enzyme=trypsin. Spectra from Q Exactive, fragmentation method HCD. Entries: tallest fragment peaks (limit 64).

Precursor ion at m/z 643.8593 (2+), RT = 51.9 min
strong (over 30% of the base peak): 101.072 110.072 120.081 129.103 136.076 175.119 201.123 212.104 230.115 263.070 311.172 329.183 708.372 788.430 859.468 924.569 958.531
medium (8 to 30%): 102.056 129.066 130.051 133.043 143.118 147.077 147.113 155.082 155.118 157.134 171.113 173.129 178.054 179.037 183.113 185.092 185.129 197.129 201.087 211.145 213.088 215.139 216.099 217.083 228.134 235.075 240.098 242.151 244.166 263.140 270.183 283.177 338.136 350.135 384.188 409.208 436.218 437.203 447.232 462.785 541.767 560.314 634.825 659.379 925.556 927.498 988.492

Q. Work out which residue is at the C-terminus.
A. Arginine (R).

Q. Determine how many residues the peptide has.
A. It contains 13 residues.

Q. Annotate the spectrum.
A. 101.072 -> a2, 102.056 -> immonium E, 129.066 -> b2, 175.119 -> y1, 212.104 -> b3-H2O, 230.115 -> b3, 270.183 -> internal VVA, 311.172 -> b4-H2O, 329.183 -> b4, 447.232 -> y4, 560.314 -> y5, 659.379 -> y6, 788.430 -> y7, 859.468 -> y8, 958.531 -> y9

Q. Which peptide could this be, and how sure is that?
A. {"GATVVAEVISQGR": 0.99}